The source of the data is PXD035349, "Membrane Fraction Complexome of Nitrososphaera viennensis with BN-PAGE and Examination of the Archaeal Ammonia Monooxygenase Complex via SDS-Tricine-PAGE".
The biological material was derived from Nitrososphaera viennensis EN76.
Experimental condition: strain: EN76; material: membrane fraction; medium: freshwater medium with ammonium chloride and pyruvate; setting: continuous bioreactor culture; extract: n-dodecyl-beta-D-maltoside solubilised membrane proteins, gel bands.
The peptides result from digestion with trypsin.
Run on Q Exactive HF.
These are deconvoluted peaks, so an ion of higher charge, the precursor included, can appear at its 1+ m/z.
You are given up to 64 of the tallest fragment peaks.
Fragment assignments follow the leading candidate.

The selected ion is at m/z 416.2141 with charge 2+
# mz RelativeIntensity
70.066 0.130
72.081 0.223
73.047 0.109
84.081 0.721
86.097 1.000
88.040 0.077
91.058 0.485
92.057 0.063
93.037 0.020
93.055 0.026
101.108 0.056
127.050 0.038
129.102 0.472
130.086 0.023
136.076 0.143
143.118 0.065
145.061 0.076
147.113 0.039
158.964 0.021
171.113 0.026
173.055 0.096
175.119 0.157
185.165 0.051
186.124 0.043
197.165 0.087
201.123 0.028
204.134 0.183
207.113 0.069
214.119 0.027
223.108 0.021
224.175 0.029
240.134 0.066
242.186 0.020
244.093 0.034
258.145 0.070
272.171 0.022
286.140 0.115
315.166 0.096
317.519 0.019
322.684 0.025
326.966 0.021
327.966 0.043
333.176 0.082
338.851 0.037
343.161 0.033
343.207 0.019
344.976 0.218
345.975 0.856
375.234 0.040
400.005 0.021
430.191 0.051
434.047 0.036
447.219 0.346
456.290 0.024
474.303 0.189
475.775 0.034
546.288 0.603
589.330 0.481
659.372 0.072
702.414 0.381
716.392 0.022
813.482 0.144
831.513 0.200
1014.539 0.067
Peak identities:
  72.08 immonium V
  84.08 immonium K-NH3
  86.10 immonium L/I
  88.04 a1
  101.11 immonium K
  129.10 y1-H2O
  130.09 y1-NH3
  145.06 a2
  147.11 y1
  173.06 b2
  186.12 y2-H2O
  204.13 y2
  258.15 a3
  286.14 b3
  315.17 y3-H2O
  333.18 y3
  343.16 int(VNE)
  430.19 y4-NH3
  447.22 y4
  546.29 y5
  659.37 y6
  716.39 y7
Putative peptide: DGLVNEGK, probability 0.99
Elemental formula: C34H58N10O14 | Calculated mass: 830.4134 Da | Mass error: +0.3 ppm | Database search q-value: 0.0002 | Taxon: Nitrososphaera viennensis